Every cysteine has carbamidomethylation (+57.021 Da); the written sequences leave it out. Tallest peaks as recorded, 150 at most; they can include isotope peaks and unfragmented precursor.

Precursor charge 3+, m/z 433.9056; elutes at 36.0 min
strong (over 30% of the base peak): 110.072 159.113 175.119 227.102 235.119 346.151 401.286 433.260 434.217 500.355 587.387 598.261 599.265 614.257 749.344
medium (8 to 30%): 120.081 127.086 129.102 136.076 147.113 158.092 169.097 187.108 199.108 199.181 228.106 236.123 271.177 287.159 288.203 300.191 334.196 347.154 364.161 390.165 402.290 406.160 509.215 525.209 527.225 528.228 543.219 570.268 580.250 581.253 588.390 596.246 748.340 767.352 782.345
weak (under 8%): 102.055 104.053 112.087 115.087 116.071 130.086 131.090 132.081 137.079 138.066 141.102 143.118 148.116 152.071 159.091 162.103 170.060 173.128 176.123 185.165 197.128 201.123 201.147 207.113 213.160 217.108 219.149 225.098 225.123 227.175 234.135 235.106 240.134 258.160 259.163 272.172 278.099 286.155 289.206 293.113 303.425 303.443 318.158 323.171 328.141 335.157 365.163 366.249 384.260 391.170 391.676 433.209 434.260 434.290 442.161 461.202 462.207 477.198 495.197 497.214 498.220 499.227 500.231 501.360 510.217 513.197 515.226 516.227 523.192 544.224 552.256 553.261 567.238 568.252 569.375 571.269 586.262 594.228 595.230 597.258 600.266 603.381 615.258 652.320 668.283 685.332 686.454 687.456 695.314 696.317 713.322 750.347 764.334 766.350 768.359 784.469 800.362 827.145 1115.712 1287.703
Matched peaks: -
ID: no peptide assigned

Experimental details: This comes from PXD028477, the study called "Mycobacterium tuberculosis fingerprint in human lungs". Species listed for the study: Homo sapiens and Mycobacterium tuberculosis H37Rv. Sample conditions: material: exhaled breath condensate; extract: total protein, trypsin digest. The digestion used trypsin. What were the spectra measured on? Q Exactive HF-X.